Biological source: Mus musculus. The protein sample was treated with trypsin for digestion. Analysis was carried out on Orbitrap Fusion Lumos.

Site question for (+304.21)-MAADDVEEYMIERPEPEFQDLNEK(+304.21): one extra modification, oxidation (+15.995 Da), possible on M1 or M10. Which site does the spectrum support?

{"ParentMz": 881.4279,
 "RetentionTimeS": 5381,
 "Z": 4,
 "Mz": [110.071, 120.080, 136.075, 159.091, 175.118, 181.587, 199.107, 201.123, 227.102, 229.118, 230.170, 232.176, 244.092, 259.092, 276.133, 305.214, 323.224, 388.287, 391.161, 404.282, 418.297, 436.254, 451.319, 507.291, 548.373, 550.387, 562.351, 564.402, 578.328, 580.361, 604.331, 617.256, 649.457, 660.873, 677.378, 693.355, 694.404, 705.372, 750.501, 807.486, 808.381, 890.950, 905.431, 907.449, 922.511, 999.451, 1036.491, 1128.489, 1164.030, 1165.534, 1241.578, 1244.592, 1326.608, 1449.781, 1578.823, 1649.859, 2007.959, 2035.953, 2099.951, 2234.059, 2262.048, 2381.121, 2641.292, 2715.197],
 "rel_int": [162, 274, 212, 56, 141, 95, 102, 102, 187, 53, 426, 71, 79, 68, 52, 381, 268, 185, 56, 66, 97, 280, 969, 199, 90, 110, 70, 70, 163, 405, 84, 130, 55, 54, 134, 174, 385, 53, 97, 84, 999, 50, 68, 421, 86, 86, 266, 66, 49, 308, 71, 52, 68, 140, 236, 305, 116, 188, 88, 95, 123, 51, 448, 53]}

Supporting ion data: b5 at 808.381, b6 at 907.449 and b8 at 1165.534. Fit: M10, not M1. It is on M10, making the peptide (+304.21)-MAADDVEEYM(+15.99)IERPEPEFQDLNEK(+304.21).

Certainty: confident
Matched peaks: [(120.080, "imm F"), (136.075, "imm Y"), (199.107, "internal-PE-CO"), (201.123, "internal-VE-CO"), (227.102, "internal-PE"), (229.118, "internal-VE"), (244.092, "internal-QD"), (259.092, "internal-EE"), (276.133, "internal-FQ"), (305.214, "tag ion"), (391.161, "internal-FQD"), (436.254, "b1"), (451.319, "y1"), (507.291, "b2"), (562.351, "y2-H2O"), (578.328, "b3"), (580.361, "y2"), (617.256, "internal-PEFQD"), (677.378, "y3-NH3"), (693.355, "b4"), (694.404, "y3"), (807.486, "y4"), (808.381, "b5"), (907.449, "b6"), (922.511, "y5"), (1036.491, "b7"), (1165.534, "b8"), (2035.953, "b15-CH4SO"), (2099.951, "b15"), (2262.048, "b17-CH4SO")]